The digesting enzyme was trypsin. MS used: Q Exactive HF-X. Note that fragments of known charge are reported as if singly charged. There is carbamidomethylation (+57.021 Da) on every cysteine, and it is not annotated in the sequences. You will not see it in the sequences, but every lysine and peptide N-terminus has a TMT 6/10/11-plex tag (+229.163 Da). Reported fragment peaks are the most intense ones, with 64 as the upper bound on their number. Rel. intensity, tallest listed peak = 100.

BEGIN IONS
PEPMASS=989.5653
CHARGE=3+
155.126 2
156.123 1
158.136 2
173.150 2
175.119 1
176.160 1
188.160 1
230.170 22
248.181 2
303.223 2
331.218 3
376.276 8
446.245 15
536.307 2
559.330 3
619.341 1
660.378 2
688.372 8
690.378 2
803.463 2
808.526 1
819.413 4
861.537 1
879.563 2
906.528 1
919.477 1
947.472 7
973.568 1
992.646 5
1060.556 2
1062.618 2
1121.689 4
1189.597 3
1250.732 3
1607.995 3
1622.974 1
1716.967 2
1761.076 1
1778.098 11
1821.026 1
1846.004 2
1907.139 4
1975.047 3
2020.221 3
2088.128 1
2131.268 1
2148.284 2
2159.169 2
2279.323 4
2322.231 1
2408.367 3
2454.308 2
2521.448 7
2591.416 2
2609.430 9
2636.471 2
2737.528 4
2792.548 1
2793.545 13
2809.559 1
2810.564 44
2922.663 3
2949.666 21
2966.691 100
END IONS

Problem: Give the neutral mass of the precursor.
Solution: 2965.674 Da; that is (m/z − 1.00728) times 3.

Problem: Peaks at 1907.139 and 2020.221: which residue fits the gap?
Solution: gap=113.082; residue=leucine or isoleucine (L/I); residue mass=113.084

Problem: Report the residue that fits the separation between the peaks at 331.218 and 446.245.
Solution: Between the peaks lies a gap of 115.027, matching aspartate (D), for which the residue mass is 115.027.

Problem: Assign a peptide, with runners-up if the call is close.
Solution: TDLEMQIEGLKEELAYLRK
Probability: 0.99

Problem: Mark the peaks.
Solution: y1 = 376.28 | y4 = 808.53 | y5 = 879.56 | y6 = 992.65 | y7 = 1121.69 | y8 = 1250.73 | y9 = 1608.00 | y11 = 1778.10 | y12 = 1907.14 | y13 = 2020.22 | y14 = 2148.28 | y15 = 2279.32 | y16 = 2408.37 | y16^3+ = 803.46 | y17 = 2521.45 | y18 = 2636.47 | b1 = 331.22 | b2 = 446.25 | b3 = 559.33 | b4 = 688.37 | b5 = 819.41 | b6 = 947.47 | b7 = 1060.56 | b8 = 1189.60 | b11 = 1716.97 | b12 = 1846.00 | b13 = 1975.05 | b14 = 2088.13 | b15 = 2159.17 | b16 = 2322.23 | b18 = 2591.42 | y11-NH3 = 1761.08 | y14-NH3 = 2131.27 | a1 = 303.22 | a4 = 660.38 | a6 = 919.48 | precursor = 2966.69 | cleaved tag = 230.17